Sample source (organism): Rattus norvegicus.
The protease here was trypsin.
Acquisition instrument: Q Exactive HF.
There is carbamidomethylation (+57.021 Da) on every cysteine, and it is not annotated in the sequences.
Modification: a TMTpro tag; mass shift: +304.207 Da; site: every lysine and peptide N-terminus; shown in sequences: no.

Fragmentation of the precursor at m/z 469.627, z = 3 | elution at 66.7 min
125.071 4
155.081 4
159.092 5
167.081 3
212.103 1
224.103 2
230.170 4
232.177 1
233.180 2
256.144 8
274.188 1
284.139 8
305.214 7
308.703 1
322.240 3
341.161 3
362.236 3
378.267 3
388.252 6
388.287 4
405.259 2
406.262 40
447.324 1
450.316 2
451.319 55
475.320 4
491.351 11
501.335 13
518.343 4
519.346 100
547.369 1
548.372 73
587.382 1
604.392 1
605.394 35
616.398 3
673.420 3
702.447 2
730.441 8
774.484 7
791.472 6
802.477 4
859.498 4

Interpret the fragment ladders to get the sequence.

Precursor m/z 469.627, charge 3+, neutral mass 1405.859 Da.

The y series goes from the C-terminus, and its starting value is water plus a proton (19.018):
y1 451.319: +432.301 = K(+304.21)
y2 548.372: +97.053 = P
y3 605.394: +57.022 = G
y4 791.472: +186.078 = W
Last y ion to whole peptide (MH+): 615.39 = a gap of unknown composition

Stepping through the b ions from the N-terminus, beginning from a proton (1.007):
b1 406.262: +405.255 = T with the terminal +304.21
b2 519.346: +113.084 = L/I
b3 616.398: +97.052 = P
b4 802.477: +186.079 = W
b5 859.498: +57.021 = G
Step from the final b ion to the whole peptide (MH+ - H2O): 529.36 = perhaps K(+304.21) + P (order unknown)

The sequence assigned to this spectrum is TLPWGPK, and its computed mass is 1405.858 Da. These steps cannot tell L from I.

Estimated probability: 99%
Labelled peaks: internal GP 155.08 | imm. W 159.09 | internal PW-CO 256.14 | internal PW 284.14 | tag ion 305.21 | internal PWG 341.16 | a1 378.27 | b1 406.26 | y1 451.32 | a2 491.35 | b2-H2O 501.34 | b2 519.35 | y2 548.37 | y3-H2O 587.38 | y3 605.39 | b3 616.40 | a4 774.48 | y4 791.47 | b4 802.48 | b5 859.50